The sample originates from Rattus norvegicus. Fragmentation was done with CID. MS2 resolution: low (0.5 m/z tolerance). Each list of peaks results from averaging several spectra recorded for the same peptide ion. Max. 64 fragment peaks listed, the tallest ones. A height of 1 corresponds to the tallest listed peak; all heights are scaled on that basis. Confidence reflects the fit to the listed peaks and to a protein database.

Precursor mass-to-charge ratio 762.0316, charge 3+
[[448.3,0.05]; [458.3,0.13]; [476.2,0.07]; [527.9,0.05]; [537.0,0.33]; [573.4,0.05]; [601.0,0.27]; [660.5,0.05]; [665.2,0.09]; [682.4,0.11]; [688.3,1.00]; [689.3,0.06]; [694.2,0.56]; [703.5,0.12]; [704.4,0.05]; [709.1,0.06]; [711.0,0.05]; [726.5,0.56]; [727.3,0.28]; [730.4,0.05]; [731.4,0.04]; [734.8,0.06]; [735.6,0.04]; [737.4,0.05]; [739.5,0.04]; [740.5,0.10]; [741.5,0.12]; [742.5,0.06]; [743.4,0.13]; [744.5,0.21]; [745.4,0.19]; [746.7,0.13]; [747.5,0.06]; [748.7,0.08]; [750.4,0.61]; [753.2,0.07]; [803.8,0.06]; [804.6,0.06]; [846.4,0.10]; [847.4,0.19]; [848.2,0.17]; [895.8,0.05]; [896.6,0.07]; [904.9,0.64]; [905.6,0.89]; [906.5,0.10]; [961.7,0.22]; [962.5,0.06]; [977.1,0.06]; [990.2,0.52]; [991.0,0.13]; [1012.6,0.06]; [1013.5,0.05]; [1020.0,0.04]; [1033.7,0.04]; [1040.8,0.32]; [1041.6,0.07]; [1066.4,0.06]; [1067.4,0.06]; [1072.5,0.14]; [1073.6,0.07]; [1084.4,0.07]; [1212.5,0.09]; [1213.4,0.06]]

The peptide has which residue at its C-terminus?
Lysine, i.e. K.

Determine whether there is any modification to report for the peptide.
Yes, carbamidomethylation on C17.

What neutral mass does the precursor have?
2283.073 Da, calculated as (m/z − 1.00728) × 3.

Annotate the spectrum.
b5-H2O (458.3), b5 (476.2), y9^2 (537.0), y10^2 (601.0), y11^2 (665.2), y18^3 (694.2), y19^3 (743.4), y12^2 (746.7), y13^2 (803.8), y7 (846.4), y14^2 (847.4), y15^2 (904.9), y16^2 (961.7), y17^2 (990.2), y18^2 (1040.8), b10-H2O (1066.4), y9 (1072.5), y9 iso1 (1073.6), b10 (1084.4), b11 (1212.5), b11 iso1 (1213.4)

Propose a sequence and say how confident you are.
GFTGIDSNYEKPETPEC(+57.02)VLK (confidence 99%)

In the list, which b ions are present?
b5, b10 and b11.

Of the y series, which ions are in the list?
y7, y9, y10, y11, y12, y13, y14, y15, y16, y17, y18 and y19.